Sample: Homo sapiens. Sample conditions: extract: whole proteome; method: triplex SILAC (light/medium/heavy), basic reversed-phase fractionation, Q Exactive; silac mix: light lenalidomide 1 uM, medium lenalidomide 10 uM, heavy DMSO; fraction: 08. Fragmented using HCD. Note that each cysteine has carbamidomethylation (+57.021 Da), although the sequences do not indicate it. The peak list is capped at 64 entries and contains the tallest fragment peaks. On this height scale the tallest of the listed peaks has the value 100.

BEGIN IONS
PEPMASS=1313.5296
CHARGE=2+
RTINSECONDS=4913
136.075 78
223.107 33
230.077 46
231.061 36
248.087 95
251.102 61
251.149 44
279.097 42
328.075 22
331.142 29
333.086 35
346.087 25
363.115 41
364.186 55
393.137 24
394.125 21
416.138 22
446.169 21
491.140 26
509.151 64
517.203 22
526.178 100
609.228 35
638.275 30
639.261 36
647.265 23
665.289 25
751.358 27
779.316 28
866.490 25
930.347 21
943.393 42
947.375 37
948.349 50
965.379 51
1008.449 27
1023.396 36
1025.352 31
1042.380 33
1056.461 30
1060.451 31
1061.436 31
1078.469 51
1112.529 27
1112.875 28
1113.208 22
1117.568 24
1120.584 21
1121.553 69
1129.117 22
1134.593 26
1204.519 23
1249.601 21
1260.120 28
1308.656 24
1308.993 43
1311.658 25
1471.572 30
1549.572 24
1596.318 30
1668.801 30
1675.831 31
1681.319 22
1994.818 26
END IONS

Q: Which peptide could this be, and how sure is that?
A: SYLADNDGEIYDDIADGCIYDND
Match probability: 99%

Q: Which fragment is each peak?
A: 526.178 is y4, 248.087 is y2, 136.075 is immonium Y, 509.151 is y4-NH3, 251.102 is b2, 364.186 is b3, 1078.469 is b10, 965.379 is b9, 948.349 is b9-NH3, 230.077 is y2-H2O, 279.097 is internal-YD, 363.115 is y3, 947.375 is b9-H2O, 639.261 is y5, 231.061 is y2-NH3, 333.086 is internal-DGC, 223.107 is a2, 1042.380 is y9, 1060.451 is b10-H2O, 1061.436 is b10-NH3, 1025.352 is y9-NH3, 1471.572 is b13, 331.142 is internal-GCI, 779.316 is b7, 346.087 is y3-NH3, 393.137 is internal-YDN, 647.265 is b6-NH3, 416.138 is internal-ADND, 394.125 is internal-YDD, 446.169 is internal-DGCI

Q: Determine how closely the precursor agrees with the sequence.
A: The mass error is +4.2 ppm, as the calculated m/z is 1313.5241.

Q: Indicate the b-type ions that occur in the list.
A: b2, b3, b7, b9, b10 and b13.

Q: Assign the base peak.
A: m/z 526.178 is due to y4, that is, the last 4 residues (YDND), charge 1+.

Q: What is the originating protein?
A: FYN-binding protein 1 (FYB1, O15117), residues 761 to 783.